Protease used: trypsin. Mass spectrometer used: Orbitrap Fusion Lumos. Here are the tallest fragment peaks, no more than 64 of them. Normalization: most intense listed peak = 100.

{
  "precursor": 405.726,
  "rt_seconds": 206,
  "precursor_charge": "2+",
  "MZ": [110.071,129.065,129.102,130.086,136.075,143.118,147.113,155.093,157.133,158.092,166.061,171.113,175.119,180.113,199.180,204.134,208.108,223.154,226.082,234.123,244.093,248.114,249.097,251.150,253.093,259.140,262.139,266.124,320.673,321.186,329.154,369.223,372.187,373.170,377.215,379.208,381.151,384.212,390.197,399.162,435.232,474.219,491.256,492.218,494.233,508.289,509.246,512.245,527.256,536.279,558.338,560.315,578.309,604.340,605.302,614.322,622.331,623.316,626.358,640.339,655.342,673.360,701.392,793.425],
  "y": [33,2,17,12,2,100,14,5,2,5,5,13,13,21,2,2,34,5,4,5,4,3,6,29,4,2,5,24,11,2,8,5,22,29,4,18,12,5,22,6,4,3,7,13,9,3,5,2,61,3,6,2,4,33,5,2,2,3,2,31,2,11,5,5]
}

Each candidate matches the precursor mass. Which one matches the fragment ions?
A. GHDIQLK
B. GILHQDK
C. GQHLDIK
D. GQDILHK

Option B.

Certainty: 0.99
What each peak is:
110.071 imm(H)
129.102 y1-H2O
130.086 y1-NH3
143.118 a2
147.113 y1
171.113 b2
223.154 LH-CO internal
244.093 QD internal
251.150 LH internal
262.139 y2
266.124 HQ internal
320.673 y5++
372.187 y3-H2O
373.170 y3-NH3
377.215 y6++
379.208 LHQ internal
381.151 HQD internal
390.197 y3
494.233 LHQD internal
509.246 y4-H2O
527.256 y4
622.331 y5-H2O
623.316 y5-NH3
640.339 y5